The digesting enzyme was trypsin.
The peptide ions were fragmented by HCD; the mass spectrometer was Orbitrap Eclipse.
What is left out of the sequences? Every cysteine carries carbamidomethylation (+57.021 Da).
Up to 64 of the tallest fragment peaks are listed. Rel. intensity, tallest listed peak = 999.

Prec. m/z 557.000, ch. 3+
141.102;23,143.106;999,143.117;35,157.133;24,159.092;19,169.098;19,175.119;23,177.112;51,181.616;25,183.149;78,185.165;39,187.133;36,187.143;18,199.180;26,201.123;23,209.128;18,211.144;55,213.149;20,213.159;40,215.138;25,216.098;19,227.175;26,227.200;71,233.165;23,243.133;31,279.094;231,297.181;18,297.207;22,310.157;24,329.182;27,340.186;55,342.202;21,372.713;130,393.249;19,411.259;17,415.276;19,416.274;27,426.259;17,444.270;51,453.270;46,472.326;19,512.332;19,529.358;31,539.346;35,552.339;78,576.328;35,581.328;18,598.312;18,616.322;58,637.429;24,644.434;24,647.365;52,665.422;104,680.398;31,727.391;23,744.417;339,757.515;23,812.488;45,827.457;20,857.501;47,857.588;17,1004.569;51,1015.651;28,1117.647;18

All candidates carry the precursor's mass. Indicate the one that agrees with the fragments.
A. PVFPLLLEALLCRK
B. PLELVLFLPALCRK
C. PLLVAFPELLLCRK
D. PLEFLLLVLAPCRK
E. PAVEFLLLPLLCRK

B, peptide PLELVLFLPALCRK. The b and y ion matches total 1 for A, 13 for B, 2 for C, 4 for D and 2 for E.

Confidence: 99%
What each peak is:
183.149 → a2
211.144 → b2
340.186 → b3
342.202 → int ELV
372.713 → y6²⁺
453.270 → b4
552.339 → b5
576.328 → y4
598.312 → int PALCR
637.429 → a6
647.365 → y5
665.422 → b6
727.391 → y6-NH3
744.417 → y6
812.488 → b7
857.501 → y7
1004.569 → y8
1117.647 → y9